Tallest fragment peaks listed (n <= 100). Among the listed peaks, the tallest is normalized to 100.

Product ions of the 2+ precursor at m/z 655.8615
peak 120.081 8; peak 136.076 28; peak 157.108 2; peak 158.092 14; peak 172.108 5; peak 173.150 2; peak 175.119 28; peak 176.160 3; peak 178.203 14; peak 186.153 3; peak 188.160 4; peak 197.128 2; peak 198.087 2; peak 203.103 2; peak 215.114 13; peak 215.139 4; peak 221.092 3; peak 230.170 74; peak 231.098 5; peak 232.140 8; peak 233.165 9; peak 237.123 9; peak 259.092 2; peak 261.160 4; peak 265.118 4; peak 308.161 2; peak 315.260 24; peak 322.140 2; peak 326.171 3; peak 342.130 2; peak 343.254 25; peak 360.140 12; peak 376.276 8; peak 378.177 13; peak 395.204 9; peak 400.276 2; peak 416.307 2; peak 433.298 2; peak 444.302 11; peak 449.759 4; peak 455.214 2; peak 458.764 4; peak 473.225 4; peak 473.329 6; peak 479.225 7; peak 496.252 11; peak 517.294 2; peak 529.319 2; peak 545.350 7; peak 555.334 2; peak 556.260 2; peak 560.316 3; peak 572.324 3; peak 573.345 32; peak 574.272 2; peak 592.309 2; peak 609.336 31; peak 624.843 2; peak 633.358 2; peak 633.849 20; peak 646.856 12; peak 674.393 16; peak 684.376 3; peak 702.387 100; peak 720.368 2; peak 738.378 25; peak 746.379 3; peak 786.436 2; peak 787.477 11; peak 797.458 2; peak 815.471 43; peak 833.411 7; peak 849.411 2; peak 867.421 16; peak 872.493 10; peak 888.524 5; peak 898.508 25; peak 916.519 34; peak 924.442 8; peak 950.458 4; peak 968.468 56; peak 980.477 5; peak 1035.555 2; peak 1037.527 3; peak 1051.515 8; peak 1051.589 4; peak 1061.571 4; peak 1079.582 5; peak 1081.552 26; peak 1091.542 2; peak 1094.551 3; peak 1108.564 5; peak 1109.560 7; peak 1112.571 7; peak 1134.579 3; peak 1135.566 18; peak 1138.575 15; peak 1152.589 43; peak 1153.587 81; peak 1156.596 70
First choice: [+229.1629]-LTEEITYGR 99%
Precursor error: +0.3 ppm | Share of listed intensity explained: 63% | Bond coverage: 8 of 8 | Precursor neutral mass: 1309.708 Da
Ions assigned:
| m/z | ion |
|---|---|
| 136.076 | immonium Y |
| 157.108 | y1-18 |
| 158.092 | y1-17 |
| 175.119 | y1 |
| 197.128 | IT-18 internal |
| 203.103 | TE-28 internal |
| 215.114 | y2-17 |
| 215.139 | IT internal |
| 221.092 | YG internal |
| 230.170 | cleaved tag |
| 231.098 | TE internal |
| 232.140 | y2 |
| 237.123 | TY-28 internal |
| 259.092 | EE internal |
| 265.118 | TY internal |
| 315.260 | a1 |
| 322.140 | TYG internal |
| 342.130 | TEE-18 internal |
| 343.254 | b1 |
| 360.140 | TEE internal |
| 378.177 | y3-17 |
| 395.204 | y3 |
| 416.307 | a2 |
| 444.302 | b2 |
| 473.225 | TEEI internal |
| 479.225 | y4-17 |
| 496.252 | y4 |
| 545.350 | a3 |
| 555.334 | b3-18 |
| 573.345 | b3 |
| 592.309 | y5-17 |
| 609.336 | y5 |
| 646.856 | parent-18(2+) |
| 674.393 | a4 |
| 684.376 | b4-18 |
| 702.387 | b4 |
| 720.368 | y6-18 |
| 738.378 | y6 |
| 787.477 | a5 |
| 797.458 | b5-18 |
| 815.471 | b5 |
| 849.411 | y7-18 |
| 867.421 | y7 |
| 888.524 | a6 |
| 898.508 | b6-18 |
| 916.519 | b6 |
| 950.458 | y8-18 |
| 968.468 | y8 |
| 1051.589 | a7 |
| 1061.571 | b7-18 |
| 1079.582 | b7 |

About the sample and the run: The sample analysed here came from Mus musculus. Enzyme: trypsin. Tandem mass spectra were obtained on Orbitrap Fusion Lumos by means of HCD fragmentation.